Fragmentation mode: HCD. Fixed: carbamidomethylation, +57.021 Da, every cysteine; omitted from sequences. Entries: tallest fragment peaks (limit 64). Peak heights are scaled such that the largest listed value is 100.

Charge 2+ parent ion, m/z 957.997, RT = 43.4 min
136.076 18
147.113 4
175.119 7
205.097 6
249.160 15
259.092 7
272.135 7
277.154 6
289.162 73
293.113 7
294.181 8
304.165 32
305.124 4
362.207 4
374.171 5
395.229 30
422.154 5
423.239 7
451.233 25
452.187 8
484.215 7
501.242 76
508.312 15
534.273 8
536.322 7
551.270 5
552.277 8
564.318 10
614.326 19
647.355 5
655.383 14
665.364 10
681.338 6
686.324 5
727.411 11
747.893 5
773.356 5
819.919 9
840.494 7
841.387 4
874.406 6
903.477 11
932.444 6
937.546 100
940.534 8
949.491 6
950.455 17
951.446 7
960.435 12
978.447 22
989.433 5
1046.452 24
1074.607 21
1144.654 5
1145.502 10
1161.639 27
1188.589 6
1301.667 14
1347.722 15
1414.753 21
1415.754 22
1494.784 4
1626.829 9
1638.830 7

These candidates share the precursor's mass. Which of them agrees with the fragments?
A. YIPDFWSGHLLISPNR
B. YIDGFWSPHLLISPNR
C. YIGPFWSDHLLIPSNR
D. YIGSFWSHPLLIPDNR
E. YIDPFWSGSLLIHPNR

The answer is YIGSFWSHPLLIPDNR, option D.

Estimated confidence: 99%
Explained peaks:
mz,ion
136.08,imm. Y
175.12,y(1)
249.16,a(2)
272.14,y(2)-NH3
277.15,b(2)
289.16,y(2)
484.22,y(4)-NH3
501.24,y(4)
614.33,y(5)
727.41,y(6)
747.89,y(12)++
819.92,y(14)++
840.49,y(7)
841.39,b(7)
937.55,y(8)
949.49,parent-NH3++
950.46,a(8)
960.44,b(8)-H2O
978.45,b(8)
1074.61,y(9)
1161.64,y(10)
1188.59,b(10)
1301.67,b(11)
1347.72,y(11)
1414.75,b(12)
1415.75,b(12) isotope
1494.78,y(12)
1626.83,b(14)
1638.83,y(14)